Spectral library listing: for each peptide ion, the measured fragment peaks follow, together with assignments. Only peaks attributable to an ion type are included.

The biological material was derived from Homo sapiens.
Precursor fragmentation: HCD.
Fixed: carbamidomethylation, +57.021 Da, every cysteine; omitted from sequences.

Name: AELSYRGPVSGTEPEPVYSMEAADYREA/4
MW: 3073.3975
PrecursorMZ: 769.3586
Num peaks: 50
102.056 26 imm(E)
104.053 33 imm(M)
136.076 62 imm(Y)
143.082 9 int AA
155.082 11 int GP
169.134 36 int PV-CO
173.093 34 a2
191.085 11 int SM-CO
197.129 26 int PV
199.108 14 int EP-CO
201.087 68 b2
219.080 12 int SM
227.103 43 int EP
233.094 9 int ME-CO
251.103 11 int SY
261.091 15 int ME
314.171 9 b3
324.156 18 int PEP
348.122 10 int SME
360.191 11 int PVY
375.199 15 y3
423.224 20 int PEPV
429.214 16 b8-NH3^2
447.224 17 int PVYS
538.263 100 y4
586.291 7 int PEPVY
653.290 62 y5
665.327 15 b13-H2O^2
673.319 9 int PEPVYS
674.329 11 b13^2
720.370 15 b6
724.327 68 y6
751.342 13 y13^2
778.369 16 b15-H2O^2
787.377 18 b15^2
795.365 70 y7
876.436 9 b17-H2O^2
885.442 12 b17^2
885.941 17 b17^2+i
924.407 53 y8
973.513 24 b9
1001.486 10 b19-H2O^2
1010.492 8 b19^2
1055.446 16 y9
1060.550 10 b10
1142.479 21 y10
1305.544 13 y11
1347.659 32 b13
1501.677 8 y13
1573.749 8 b15
Chance of being right: 99%